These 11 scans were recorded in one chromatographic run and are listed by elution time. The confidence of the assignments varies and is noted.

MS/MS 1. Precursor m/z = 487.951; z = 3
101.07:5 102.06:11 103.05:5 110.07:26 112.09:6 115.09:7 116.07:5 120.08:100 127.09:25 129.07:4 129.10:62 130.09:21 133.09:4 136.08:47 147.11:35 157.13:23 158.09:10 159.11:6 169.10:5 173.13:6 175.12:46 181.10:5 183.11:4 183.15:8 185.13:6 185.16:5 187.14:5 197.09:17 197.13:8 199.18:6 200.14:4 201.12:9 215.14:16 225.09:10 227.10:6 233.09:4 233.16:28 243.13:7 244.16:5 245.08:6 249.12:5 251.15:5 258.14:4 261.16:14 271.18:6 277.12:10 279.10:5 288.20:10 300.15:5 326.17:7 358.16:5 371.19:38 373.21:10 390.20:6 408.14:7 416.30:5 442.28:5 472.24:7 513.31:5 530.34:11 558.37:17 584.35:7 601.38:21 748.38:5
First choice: VKYDELLAAK[+43.0058]LR, probability 40%
Interpreted peaks: 102.06 imm E, 112.09 imm R-17, 136.08 imm Y, 158.09 y1-17, 175.12 y1, 271.18 y2-17, 288.20 y2, 358.16 internal-DEL, 408.14 internal-YDE, 442.28 y3-17, 513.31 y4-17, 530.34 y4, 584.35 y5-17, 601.38 y5, 748.38 b6

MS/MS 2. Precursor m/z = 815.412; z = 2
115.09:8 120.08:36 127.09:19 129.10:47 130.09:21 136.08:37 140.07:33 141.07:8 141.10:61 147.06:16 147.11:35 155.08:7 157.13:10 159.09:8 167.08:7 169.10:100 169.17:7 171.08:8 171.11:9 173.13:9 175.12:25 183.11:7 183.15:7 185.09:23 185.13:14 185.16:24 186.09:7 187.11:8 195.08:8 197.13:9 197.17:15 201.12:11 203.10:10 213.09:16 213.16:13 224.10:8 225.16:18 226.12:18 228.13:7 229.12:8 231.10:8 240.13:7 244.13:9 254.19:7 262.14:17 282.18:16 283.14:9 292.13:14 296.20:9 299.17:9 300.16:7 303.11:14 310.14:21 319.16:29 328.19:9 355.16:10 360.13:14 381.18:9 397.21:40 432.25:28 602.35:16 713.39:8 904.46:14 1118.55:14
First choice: ETPAIDVC[+71.0371]QGLLGDK, probability 75%
Interpreted peaks: 129.10 y1-18, 130.09 y1-17, 147.11 y1, 203.10 a2, 213.09 b2-18, 231.10 b2, 244.13 y2-18, 262.14 y2, 282.18 internal-PAI, 299.17 internal-QGL, 300.16 a3, 310.14 b3-18, 319.16 y3, 328.19 internal-IDV, 360.13 internal-C[+71.0371]QG, 381.18 b4-18, 397.21 internal-PAID, 432.25 y4, 602.35 y6, 713.39 y7-17, 904.46 y8, 1118.55 y10

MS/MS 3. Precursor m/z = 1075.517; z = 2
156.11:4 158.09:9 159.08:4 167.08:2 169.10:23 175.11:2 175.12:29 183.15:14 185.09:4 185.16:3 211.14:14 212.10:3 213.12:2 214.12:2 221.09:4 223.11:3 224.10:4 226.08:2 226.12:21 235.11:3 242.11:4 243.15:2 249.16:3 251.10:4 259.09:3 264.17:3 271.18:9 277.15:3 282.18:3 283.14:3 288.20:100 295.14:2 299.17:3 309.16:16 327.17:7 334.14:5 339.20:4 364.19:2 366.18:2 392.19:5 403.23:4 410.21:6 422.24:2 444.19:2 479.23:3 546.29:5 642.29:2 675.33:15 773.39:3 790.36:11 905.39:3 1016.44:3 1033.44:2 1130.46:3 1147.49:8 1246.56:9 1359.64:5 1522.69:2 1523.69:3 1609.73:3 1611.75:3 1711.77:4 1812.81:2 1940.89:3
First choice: IPAGTTSYLVNQDDEE[+14.0157]DLR, probability 45% / LPAGTTSYLVNQDDEE[+14.0157]DLR, probability 45%
These differ only by I and L, which have the same mass.
Interpreted peaks for the first candidate: 158.09 y1-17, 159.08 internal-GT, 169.10 internal-PA, 175.12 y1, 183.15 a2, 211.14 b2, 214.12 internal-VN, 223.11 internal-SY-28, 226.12 internal-PAG, 249.16 internal-YL-28, 251.10 internal-SY, 259.09 internal-E[+14.0157]D, 264.17 b3-18, 271.18 y2-17, 277.15 internal-YL, 282.18 b3, 288.20 y2, 327.17 internal-PAGT, 339.20 b4, 364.19 internal-SYL, 403.23 y3, 422.24 b5-18, 546.29 y4, 675.33 y5, 773.39 b8-18, 790.36 y6, 905.39 y7, 1033.44 y8, 1130.46 y9-17, 1147.49 y9, 1246.56 y10, 1359.64 y11, 1522.69 y12, 1523.69 y12+i, 1609.73 y13

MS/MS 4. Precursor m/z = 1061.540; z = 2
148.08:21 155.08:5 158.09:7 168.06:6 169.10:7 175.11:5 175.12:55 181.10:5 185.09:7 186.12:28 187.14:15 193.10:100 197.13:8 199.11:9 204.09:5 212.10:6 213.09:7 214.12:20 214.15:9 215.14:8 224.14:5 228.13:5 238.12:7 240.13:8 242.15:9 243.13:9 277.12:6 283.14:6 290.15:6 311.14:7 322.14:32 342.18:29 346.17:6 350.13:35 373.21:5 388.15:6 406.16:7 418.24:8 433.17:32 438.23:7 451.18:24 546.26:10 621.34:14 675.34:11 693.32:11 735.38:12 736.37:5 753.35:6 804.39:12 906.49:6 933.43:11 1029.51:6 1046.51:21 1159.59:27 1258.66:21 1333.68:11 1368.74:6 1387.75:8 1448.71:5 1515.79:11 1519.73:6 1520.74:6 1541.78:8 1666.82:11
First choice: NVQIFADNSNLAVNPSYVR as its M+1 isotope, probability 99%
PTMs: none; Explained intensity: 25%; Stretches of unproven order: N1-V2, N8-V13, P15-V18
Interpreted peaks: 158.09 y1-17, 175.12 y1, 186.12 a2, 214.12 b2, 342.18 b3, 438.23 b4-17, 621.34 y5, 735.38 y6, 1333.68 y12, 1448.71 y13, 1519.73 y14, 1520.74 y14+i, 1666.82 y15

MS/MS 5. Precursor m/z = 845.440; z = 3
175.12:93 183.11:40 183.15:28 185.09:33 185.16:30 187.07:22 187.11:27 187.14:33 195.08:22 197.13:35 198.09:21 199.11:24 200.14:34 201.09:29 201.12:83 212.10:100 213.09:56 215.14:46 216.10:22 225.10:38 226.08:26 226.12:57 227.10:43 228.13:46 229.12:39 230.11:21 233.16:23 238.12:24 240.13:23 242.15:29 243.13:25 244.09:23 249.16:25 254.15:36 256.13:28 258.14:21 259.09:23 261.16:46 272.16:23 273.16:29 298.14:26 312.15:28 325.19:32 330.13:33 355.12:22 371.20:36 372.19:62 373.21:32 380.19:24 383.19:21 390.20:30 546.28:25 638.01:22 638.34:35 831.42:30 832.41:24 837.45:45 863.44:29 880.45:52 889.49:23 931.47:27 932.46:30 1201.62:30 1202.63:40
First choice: ISK[+43.0058]EHLEPNLEGLTVEEAIQNK, probability 20% / [+43.0058]-ISKEHLEPNLEGLTVEEAIQNK, probability 5%
The site of the modification is ambiguous.
Interpreted peaks for the first candidate: 183.11 b2-18, 201.12 b2, 261.16 y2, 371.20 y3-18, 372.19 y3-17, 546.28 b9^2, 831.42 y7, 880.45 b7

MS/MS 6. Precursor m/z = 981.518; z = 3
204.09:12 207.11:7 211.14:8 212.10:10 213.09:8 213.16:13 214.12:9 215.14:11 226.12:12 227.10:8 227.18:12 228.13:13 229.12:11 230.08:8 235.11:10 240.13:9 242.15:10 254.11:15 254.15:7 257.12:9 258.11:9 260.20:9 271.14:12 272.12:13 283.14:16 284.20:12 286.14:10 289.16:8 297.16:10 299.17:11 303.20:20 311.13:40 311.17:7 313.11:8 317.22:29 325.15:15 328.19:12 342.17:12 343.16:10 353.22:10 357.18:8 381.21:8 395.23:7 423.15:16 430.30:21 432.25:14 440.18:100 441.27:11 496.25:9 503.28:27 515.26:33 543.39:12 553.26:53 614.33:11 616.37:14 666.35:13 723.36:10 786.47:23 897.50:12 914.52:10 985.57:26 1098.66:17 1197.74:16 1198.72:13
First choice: QAAAK[+43.0058]TNDLAGDGTTTSVVLAQGLIAEGVK, probability 40%
Interpreted peaks: 214.12 internal-AAA, 230.08 internal-GDG, 242.15 internal-LAG, 254.11 b3-17, 257.12 internal-AQG, 258.11 internal-AEG, 271.14 b3, 284.20 internal-VLA, 286.14 internal-EGV, 299.17 internal-QGL, 303.20 y3, 325.15 b4-17, 342.17 b4, 343.16 internal-NDL, 357.18 internal-DLAG, 432.25 y4, 496.25 b5-17, 503.28 y5, 614.33 b6, 616.37 y6, 786.47 y8, 897.50 y9-17, 914.52 y9, 985.57 y10, 1098.66 y11, 1197.74 y12

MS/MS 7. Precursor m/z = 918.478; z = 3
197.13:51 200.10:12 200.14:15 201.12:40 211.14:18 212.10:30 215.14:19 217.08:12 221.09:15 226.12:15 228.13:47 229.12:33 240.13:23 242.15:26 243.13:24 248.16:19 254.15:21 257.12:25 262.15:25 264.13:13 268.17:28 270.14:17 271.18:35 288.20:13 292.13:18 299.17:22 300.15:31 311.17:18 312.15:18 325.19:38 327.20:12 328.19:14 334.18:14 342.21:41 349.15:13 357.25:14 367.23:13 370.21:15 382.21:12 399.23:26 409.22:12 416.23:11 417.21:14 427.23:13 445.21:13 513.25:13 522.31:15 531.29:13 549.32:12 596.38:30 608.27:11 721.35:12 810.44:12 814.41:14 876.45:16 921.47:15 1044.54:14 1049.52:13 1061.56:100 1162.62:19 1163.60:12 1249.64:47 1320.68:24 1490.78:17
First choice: GLAGAGLEVVQYGLASTPAM[+57.0215]FNSTLTK, probability 25% / GLAGAGLE[+57.0215]VVQYGLASTPAMFNSTLTK, probability 5%
The site of the modification is ambiguous.
Interpreted peaks for the first candidate: 242.15 b3, 248.16 y2, 271.18 a4, 299.17 b4, 342.21 a5, 370.21 b5, 409.22 b6-18, 427.23 b6, 522.31 b7-18, 549.32 y5, 810.44 y7

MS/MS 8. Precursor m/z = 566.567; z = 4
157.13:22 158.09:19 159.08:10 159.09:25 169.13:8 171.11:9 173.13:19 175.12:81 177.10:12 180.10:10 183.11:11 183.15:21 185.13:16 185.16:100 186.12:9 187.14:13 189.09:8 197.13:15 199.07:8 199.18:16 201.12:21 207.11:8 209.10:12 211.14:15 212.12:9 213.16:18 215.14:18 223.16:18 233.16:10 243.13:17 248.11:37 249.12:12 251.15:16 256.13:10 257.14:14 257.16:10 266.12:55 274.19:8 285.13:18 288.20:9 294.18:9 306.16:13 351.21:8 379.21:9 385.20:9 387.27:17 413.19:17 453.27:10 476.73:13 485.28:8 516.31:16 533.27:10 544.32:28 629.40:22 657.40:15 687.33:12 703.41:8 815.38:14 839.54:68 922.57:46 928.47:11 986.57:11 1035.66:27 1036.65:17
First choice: IVGAHFFSPAHLM[+15.9949]PLLEIVR, probability 80% / VIGAHFFSPAHIM[+15.9949]PLLEIVR, probability 10%
Different peptides fit this precursor.
Interpreted peaks for the first candidate: 158.09 y1-17, 175.12 y1, 185.16 a2, 213.16 b2, 256.13 internal-SPA, 257.16 y2-17, 266.12 internal-GAH, 274.19 y2, 306.16 internal-PAH, 387.27 y3, 413.19 internal-GAHF, 453.27 internal-PLLE, 485.28 y8-17^2, 516.31 y4, 629.40 y5, 839.54 y7, 922.57 y8-64, 986.57 y8, 1035.66 y9-64

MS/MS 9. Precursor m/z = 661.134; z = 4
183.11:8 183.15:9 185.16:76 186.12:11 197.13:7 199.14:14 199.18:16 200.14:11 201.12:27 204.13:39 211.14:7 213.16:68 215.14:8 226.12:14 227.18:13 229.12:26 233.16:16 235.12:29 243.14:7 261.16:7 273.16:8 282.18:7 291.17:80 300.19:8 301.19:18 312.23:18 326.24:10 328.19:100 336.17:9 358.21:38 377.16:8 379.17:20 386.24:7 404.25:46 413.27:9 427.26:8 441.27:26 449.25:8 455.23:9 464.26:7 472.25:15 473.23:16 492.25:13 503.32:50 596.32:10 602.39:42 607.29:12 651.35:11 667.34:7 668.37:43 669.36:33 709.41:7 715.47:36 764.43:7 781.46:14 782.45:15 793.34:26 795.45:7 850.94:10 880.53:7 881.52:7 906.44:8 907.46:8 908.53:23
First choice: AKPHTIFLPQH[+15.9949]IDADLILVVLSGK, probability 20% / AKPHTIFLP[+15.9949]QHIDADLILVVLSGK, probability 20%
The site of the modification is ambiguous.
Interpreted peaks for the first candidate: 183.11 b2-17, 186.12 y2-18, 200.14 b2, 204.13 y2, 273.16 y3-18, 282.18 internal-VLS-18, 291.17 y3, 300.19 internal-VLS, 312.23 internal-LVV, 326.24 internal-ILV, 336.17 internal-PHT, 379.17 internal-PQH[+15.9949], 386.24 y4-18, 404.25 y4, 449.25 internal-PHTI, 464.26 internal-KPHT, 492.25 internal-LPQH[+15.9949], 503.32 y5, 596.32 internal-PHTIF, 602.39 y6, 607.29 internal-PQH[+15.9949]ID, 709.41 internal-PHTIFL, 715.47 y7, 782.45 y21^3, 795.45 b7, 850.94 b15^2, 908.53 b8

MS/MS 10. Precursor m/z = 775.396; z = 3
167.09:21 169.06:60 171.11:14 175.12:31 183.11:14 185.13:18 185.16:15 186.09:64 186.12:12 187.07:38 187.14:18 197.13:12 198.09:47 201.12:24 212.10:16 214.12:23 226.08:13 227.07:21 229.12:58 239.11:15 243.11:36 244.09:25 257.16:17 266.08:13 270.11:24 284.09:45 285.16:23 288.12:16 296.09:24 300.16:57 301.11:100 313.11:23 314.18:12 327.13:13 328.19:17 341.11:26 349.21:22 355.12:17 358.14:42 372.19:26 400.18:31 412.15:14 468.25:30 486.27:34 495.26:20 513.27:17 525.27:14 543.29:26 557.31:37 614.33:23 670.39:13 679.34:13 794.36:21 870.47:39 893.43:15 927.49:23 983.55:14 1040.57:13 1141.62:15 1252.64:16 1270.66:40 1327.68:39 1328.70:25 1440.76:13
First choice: no peptide assigned

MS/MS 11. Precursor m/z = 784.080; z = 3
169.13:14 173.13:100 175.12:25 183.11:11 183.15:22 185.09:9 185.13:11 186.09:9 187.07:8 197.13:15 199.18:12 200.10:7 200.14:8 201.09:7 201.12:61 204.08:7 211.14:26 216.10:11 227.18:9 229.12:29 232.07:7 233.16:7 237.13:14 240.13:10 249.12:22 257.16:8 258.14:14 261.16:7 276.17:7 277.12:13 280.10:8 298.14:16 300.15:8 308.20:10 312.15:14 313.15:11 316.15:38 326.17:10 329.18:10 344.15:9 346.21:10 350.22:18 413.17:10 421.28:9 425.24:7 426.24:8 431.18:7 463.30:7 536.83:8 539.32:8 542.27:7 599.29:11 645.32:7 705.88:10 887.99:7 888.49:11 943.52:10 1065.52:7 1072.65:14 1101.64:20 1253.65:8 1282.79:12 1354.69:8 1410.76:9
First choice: FEEGLPPILTALELLDH[+57.0215]ETR, probability 25% / FEEGLPPILTALELLDHE[+57.0215]TR, probability 5%
The site of the modification is ambiguous.
Interpreted peaks for the first candidate: 175.12 y1, 249.12 a2, 276.17 y2, 277.12 b2, 599.29 y4, 887.99 y15^2, 888.49 y15^2+i, 1253.65 y10, 1354.69 y11, 1410.76 b13

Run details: The proteins had been digested by trypsin. Fragmentation: HCD.